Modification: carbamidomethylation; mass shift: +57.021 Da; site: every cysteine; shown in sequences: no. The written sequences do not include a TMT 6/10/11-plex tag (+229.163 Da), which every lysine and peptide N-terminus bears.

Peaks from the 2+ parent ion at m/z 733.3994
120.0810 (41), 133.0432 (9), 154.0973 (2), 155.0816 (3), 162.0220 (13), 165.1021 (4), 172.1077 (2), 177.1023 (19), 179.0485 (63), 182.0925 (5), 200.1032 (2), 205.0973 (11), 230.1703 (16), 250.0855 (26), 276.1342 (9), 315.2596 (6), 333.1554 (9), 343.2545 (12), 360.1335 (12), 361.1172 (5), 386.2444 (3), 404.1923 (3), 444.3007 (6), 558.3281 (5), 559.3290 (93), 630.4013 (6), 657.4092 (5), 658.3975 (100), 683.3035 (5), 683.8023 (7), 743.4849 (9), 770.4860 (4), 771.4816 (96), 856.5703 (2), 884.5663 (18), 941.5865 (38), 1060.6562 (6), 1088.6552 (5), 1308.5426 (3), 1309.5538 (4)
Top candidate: ITDVIIGFQAC [99%]
Mass error: -0.5 ppm
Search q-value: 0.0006
Protein: Myosin-9 (MYH9, P35579)
Position in protein: 779-789
Organism: Homo sapiens
Order not fixed by the main ion series: none
What each peak is: 179.0485 y1 | 250.0855 y2 | 343.2545 b1 | 444.3007 b2 | 559.3290 b3 | 658.3975 b4 | 771.4816 b5 | 884.5663 b6 | 941.5865 b7 | 1088.6552 b8 | 360.1335 y3-H2O | 361.1172 y3-NH3 | 315.2596 a1 | 630.4013 a4 | 743.4849 a5 | 856.5703 a6 | 1060.6562 a8 | 172.1077 int(QA-CO) | 177.1023 int(GF-CO) | 200.1032 int(QA) | 205.0973 int(GF) | 276.1342 int(FQ) | 333.1554 int(GFQ) | 404.1923 int(GFQA) | 120.0810 imm. F | 133.0432 imm. C(cam) | 230.1703 cleaved tag

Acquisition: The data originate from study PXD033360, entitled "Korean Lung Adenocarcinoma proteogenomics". The sample was taken from Homo sapiens. Sample conditions: material: lung tissue; clinical group: never-smoker lung adenocarcinoma without EGFR or ALK alteration; extract: tryptic peptides, high-pH reversed-phase fraction, global proteome; fraction: 10. Digestion protease: trypsin. Instrument and fragmentation method: Q Exactive, HCD.